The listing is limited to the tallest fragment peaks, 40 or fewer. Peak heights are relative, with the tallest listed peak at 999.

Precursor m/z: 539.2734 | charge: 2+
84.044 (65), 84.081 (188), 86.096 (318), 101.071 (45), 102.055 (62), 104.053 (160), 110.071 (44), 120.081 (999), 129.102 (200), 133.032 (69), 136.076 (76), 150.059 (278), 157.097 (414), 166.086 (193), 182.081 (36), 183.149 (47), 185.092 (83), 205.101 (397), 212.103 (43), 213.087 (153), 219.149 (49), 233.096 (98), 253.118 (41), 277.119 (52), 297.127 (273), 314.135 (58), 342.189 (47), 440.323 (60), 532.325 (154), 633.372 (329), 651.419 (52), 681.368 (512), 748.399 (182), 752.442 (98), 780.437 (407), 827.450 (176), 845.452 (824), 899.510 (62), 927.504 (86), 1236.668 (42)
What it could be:
1. TMPDTPRLF	99%
Formula: C48H76N12O14S | Calculated monoisotopic mass: 1076.5325 Da | Matched intensity: 53% | Bond coverage: 5 of 8 | Order not fixed by the main ion series: T1-M2, P6-L8
Fragment annotation: {"y1": 166.086, "y4": 532.325, "y5": 633.372, "y6": 748.399, "y7": 845.452, "b2": 233.096, "a2": 205.101, "int. PD-CO": 185.092, "int. PD": 213.087, "int. PDT": 314.135, "immonium L/I": 86.096, "immonium M": 104.053, "immonium F": 120.081}

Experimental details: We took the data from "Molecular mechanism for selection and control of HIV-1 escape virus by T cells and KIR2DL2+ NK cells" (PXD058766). Organisms in this study: Homo sapiens and Human immunodeficiency virus 1. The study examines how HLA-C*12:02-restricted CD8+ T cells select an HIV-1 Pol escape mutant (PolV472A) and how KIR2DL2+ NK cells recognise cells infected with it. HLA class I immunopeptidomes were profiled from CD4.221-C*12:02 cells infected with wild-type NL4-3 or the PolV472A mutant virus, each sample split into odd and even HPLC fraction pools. HLA class I-peptide complexes immunoprecipitated with W6/32 from infected cells, acid-eluted, RP-HPLC pre-fractionated into odd/even pools; nanoLC C18 60 min gradient, Q Exactive HF-X DDA, HCD. Protease: none.